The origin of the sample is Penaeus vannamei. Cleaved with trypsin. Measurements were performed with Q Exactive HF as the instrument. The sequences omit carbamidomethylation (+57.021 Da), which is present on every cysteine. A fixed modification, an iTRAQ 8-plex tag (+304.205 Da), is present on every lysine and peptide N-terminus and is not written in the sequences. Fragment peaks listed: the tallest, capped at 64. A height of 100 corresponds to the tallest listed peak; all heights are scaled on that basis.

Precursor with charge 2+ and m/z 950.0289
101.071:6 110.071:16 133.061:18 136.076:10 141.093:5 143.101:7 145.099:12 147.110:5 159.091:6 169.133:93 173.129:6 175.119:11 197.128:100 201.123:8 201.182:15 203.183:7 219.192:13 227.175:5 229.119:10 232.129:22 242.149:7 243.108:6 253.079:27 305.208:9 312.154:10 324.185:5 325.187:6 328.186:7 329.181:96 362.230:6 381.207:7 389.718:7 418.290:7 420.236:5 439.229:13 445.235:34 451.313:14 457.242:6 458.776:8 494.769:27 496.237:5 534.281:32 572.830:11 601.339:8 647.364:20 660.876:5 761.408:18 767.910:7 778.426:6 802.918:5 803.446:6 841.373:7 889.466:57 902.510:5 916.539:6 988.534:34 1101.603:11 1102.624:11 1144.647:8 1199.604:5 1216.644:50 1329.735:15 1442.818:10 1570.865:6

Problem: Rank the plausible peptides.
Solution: {"GGDINQVLDILQPVN": 0.99}

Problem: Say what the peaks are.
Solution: 101.071 [immonium Q], 133.061 [y1], 169.133 [internal PV-28], 197.128 [internal PV], 201.123 [internal DI-28], 227.175 [internal IL], 229.119 [internal DI], 232.129 [y2], 242.149 [internal LQ], 243.108 [internal NQ], 312.154 [y3-17], 325.187 [internal QPV], 328.186 [internal VLD], 329.181 [y3], 362.230 [b1], 439.229 [y4-18], 457.242 [y4], 534.281 [b3], 647.364 [b4], 761.408 [b5], 889.466 [b6], 988.534 [b7], 1216.644 [b9], 1329.735 [b10], 1442.818 [b11], 1570.865 [b12]